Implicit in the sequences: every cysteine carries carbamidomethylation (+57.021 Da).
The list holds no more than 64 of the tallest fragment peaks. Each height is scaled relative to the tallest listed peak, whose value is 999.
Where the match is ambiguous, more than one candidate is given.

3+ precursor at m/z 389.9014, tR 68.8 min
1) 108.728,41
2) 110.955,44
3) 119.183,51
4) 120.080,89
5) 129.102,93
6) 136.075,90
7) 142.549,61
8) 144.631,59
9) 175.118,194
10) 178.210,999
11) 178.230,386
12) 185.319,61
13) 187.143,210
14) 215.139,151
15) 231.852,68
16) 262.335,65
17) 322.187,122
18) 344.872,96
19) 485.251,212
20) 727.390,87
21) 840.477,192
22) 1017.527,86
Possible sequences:
* ITLLK(+114.04)YFR 99%
Modifications: a diglycine remnant of ubiquitin on K5
Cleavages seen: 6 of 7
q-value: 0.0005
Protein: Serine/threonine-protein kinase PLK1 (PLK1, P53350)
Residues: 476-483
Taxon: Homo sapiens
Fragment annotation: 120.080 imm F; 136.075 imm Y; 175.118 y1; 187.143 a2; 215.139 b2; 322.187 y2; 485.251 y3; 727.390 y4; 840.477 y5

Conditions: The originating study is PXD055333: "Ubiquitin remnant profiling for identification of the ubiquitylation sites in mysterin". The sample analysed here came from Homo sapiens. The sample: strain: HEK293T; material: cells; genotype: mysterin RING finger and ATPase mutant (H4014N/K2426A/K2775A) overexpression; extract: K-ε-GG ubiquitin remnant peptide enrichment. Cleavage enzyme: trypsin. Precursors were fragmented using HCD; instrument: Orbitrap Fusion Lumos.